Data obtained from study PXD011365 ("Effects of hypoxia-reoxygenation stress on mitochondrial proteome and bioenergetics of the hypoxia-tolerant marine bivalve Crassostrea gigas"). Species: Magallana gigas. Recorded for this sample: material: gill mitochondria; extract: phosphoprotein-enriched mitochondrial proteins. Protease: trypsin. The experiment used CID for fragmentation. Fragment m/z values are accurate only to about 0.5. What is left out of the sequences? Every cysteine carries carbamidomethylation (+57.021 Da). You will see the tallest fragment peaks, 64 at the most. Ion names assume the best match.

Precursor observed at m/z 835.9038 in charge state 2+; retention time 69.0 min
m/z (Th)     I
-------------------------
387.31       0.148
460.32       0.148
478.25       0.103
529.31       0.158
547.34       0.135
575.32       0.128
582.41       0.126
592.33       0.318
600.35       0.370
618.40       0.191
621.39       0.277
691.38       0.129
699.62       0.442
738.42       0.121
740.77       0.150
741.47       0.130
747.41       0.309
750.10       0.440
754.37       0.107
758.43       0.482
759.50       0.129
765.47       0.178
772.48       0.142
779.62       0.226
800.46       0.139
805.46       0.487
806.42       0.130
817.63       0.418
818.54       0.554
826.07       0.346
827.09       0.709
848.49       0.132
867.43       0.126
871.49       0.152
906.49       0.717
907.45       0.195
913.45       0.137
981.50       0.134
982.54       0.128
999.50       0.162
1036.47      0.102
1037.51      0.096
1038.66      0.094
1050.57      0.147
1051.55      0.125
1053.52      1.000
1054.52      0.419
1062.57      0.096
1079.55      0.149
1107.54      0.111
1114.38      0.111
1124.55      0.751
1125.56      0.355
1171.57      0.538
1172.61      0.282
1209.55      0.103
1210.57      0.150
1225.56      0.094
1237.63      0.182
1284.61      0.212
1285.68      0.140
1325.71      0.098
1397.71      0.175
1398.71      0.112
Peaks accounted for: 621.39 y5; 758.43 y6 +H; 871.49 y7 +I; 999.50 y8 +Q; 1114.38 y9 +D; 1171.57 y10 +G; 1284.61 y11 +L; 1397.71 y12 +I; 699.62 y12++; 779.62 y13++ +C; 387.31 b3 +ICI; 800.46 b7; 913.45 b8 +I; 1050.57 b9 +H; 1210.57 b10 +C; 1325.71 b11 +D; 981.50 y8-H2O; 529.31 a5; 827.09 parent-H2O++; 759.50 y6 isotope; 1051.55 b9 isotope; 1172.61 y10 isotope; 1285.68 y11 isotope; 1398.71 y12 isotope
Interpretation: ICILGDQIHCDQAK (0.99)
Elemental formula: C69H115N21O23S2
Precursor error: +0.9 ppm
Explained intensity: 35%
Bond coverage: 11 of 13
Precursor neutral mass: 1669.793 Da